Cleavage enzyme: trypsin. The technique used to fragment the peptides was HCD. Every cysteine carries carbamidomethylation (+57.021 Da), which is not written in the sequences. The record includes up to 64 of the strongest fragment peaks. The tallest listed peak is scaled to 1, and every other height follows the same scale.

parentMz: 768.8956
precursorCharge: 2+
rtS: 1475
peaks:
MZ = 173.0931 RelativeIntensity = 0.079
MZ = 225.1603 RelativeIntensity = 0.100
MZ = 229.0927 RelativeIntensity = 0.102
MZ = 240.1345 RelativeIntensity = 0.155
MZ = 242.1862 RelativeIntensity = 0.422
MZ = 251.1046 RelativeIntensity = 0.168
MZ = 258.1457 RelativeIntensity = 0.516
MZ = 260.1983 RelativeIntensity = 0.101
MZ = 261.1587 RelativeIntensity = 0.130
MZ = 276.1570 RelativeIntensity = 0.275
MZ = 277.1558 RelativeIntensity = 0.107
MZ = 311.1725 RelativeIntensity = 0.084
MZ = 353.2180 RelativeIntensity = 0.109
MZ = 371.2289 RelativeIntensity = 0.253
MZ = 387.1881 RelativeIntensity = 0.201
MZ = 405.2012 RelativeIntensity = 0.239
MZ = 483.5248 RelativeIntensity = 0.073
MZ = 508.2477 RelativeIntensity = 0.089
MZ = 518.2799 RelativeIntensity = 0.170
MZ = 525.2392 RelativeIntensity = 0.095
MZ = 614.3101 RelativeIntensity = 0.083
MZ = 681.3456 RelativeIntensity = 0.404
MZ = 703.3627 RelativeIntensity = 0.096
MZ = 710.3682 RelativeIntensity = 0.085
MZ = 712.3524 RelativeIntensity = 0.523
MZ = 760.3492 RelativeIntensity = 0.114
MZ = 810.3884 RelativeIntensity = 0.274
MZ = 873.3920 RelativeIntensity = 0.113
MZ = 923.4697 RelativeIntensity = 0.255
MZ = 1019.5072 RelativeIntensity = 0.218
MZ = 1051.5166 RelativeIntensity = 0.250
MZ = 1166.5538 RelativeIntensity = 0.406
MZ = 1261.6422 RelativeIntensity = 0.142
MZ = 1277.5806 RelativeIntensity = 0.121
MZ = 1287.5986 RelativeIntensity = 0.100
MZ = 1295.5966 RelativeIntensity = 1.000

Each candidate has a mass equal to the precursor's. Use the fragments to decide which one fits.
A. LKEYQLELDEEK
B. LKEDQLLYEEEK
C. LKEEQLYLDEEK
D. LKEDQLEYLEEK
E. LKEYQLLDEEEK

D = LKEDQLEYLEEK. Matched b and y ions by option: 8 for A, 12 for B, 8 for C, 15 for D and 8 for E.

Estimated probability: 0.99
Peak identities: 276.16 = y2 +EK, 405.20 = y3 +E, 518.28 = y4 +L, 681.35 = y5 +Y, 810.39 = y6 +E, 923.47 = y7 +L, 1051.52 = y8 +Q, 1166.55 = y9 +D, 1295.60 = y10 +E, 712.35 = y11^2 +K, 242.19 = b2 +LK, 371.23 = b3 +E, 614.31 = b5 +DQ, 1019.51 = b8 +LEY, 1261.64 = b10 +LE, 258.15 = y2-H2O, 387.19 = y3-H2O, 1277.58 = y10-H2O, 225.16 = b2-NH3, 353.22 = b3-H2O, 710.37 = b6-NH3, 277.16 = int YL